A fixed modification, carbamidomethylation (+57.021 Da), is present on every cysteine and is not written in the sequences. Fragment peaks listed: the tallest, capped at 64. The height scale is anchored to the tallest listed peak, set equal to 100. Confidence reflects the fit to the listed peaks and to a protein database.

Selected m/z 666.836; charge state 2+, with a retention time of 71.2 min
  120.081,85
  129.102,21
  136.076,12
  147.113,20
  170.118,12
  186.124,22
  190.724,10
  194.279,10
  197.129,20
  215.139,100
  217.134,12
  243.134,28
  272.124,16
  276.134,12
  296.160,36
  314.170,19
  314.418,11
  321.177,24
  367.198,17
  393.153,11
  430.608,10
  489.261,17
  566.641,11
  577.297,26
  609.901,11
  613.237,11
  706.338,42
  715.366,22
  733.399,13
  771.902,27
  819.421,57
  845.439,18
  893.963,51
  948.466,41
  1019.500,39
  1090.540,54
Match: EIAAEIENAASSK
Conf.: confident, 99%
Modified residues: none | Monoisotopic mass: 1331.6569 Da | Bond coverage: 8 of 12 | From protein: Ataxin-2-like protein (LOC113495904, A0A7E5VQT9) | Location: 224-236 | Protein's organism: Trichoplusia ni | Peptide ends: one end was not made by the enzyme | Stretches of unproven order: E1-I2, N8-A10
Identified fragments:
| m/z | ion |
|---|---|
| 147.113 | y1 |
| 321.177 | y3 |
| 577.297 | y6 |
| 706.338 | y7 |
| 819.421 | y8 |
| 948.466 | y9 |
| 1019.500 | y10 |
| 1090.540 | y11 |
| 243.134 | b2 |
| 314.170 | b3 |
| 129.102 | y1-H2O |
| 296.160 | b3-H2O |
| 367.198 | b4-H2O |
| 215.139 | a2 |
| 272.124 | internal AAE |

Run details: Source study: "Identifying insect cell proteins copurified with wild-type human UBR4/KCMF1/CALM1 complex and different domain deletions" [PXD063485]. Biological source: Trichoplusia ni. Sample details: strain: High Five cells; material: purified recombinant human UBR4/KCMF1/CALM1 complex with copurified insect proteins; extract: HisTrap affinity and size-exclusion purification. Proteolytic enzyme: trypsin. The measurements used Orbitrap Exploris 480 as the mass spectrometer and HCD for fragmentation.